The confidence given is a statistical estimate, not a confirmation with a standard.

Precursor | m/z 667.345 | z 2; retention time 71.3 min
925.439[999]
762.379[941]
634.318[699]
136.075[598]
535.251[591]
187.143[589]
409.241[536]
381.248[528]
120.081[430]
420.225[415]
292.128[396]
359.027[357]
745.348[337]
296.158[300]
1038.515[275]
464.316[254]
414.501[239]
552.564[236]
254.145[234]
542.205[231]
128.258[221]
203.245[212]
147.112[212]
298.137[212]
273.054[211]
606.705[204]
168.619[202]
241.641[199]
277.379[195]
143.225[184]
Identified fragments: 147.112 [y1], 420.225 [y3], 535.251 [y4], 634.318 [y5], 762.379 [y6], 925.439 [y7], 1038.515 [y8], 296.158 [b3], 409.241 [b4], 745.348 [y6-NH3], 381.248 [a4], 292.128 [YQ internal], 136.075 [imm. Y]
Putative peptide: (pyro)-QALLYQVDC(cam)LK
Estimated confidence: 99%
PTMs: cyclisation to pyroglutamate on the N-terminus and carbamidomethylation on C9; Intensity explained: 61%; Residues the ladder does not order: Q1-L3, C9-L10

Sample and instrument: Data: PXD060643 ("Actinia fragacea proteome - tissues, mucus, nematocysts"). organism=Actinia fragacea. Experimental condition: extract: SDT buffer protein extract, trypsin digest. Proteins were digested with trypsin. The data come from Q Exactive HF.